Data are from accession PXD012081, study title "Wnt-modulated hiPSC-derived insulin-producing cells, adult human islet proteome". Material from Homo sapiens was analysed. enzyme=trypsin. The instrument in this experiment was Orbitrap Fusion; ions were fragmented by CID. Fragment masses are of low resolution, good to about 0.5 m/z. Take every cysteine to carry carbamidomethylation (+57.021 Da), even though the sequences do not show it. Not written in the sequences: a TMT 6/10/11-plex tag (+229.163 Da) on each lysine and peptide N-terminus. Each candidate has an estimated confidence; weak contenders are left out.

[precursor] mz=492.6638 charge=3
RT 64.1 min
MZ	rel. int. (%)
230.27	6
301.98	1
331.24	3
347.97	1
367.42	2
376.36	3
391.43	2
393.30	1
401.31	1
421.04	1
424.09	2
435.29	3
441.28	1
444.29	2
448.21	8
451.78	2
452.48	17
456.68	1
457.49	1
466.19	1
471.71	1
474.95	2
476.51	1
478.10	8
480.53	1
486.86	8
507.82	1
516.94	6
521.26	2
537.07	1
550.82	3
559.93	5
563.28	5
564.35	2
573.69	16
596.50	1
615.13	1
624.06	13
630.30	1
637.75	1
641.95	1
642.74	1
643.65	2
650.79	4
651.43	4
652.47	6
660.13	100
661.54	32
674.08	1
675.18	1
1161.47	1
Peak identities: y4++ = 452.48 | y6++ = 573.69 | p-H2O+++ = 486.86 | y5++ = 516.94 | b6++ = 550.82 | y1 = 376.36 | b1 = 331.24
First choice: TIEGLKK (confidence 90%); or TLEGKLK (confidence 5%)
Modified residues: only the fixed ones
Chemical formula: C59[13C]12H125N12[15N]3O17
Mass error: +0.3 ppm
Explained intensity: 19%
Backbone bonds with an ion: 4 of 6
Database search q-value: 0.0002
Taxon: Homo sapiens
Neutral mass: 1474.970 Da